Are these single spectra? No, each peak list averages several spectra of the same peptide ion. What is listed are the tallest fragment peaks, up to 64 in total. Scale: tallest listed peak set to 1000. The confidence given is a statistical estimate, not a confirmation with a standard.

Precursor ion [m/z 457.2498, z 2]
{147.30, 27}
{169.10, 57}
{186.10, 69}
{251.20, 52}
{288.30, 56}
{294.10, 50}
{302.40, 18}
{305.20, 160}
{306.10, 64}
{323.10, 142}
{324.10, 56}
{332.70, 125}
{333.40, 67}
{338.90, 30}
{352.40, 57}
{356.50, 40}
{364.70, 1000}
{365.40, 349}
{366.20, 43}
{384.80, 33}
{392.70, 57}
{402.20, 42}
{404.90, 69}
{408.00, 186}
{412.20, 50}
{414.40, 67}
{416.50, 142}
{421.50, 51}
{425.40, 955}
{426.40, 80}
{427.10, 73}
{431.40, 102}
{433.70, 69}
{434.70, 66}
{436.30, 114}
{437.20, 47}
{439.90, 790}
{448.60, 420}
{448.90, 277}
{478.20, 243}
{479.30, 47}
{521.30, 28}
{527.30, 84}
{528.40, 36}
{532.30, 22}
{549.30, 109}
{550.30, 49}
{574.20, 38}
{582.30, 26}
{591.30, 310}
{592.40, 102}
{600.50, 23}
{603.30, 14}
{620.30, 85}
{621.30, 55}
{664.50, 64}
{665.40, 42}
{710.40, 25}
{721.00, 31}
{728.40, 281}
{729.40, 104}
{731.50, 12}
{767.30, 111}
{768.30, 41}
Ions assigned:
294.10 → y2
478.20 → y4
591.30 → y5
728.40 → y6
364.70 → y6 2+
186.10 → b2
323.10 → b3
436.30 → b4
549.30 → b5
620.30 → b6
767.30 → b7
710.40 → y6-H2O
169.10 → b2-NH3
305.20 → b3-H2O
532.30 → b5-NH3
603.30 → b6-NH3
521.30 → a5
448.60 → precursor-H2O 2+
479.30 → y4 iso1
550.30 → b5 iso1
592.40 → y5 iso1
729.40 → y6 iso1
768.30 → b7 iso1
Proposed sequence: GQHLLAM[Oxidation]K
Estimated confidence: 99%
Modifications: oxidation on M7
Formula: C39H68N12O11S
Theoretical neutral mass: 912.4851 Da
Share of listed intensity explained: 44%
Bond coverage: 6 of 7
Organism: Escherichia coli

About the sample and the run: Material from Escherichia coli was analysed. The technique used to fragment the peptides was CID. MS2 resolution: low (0.5 m/z tolerance).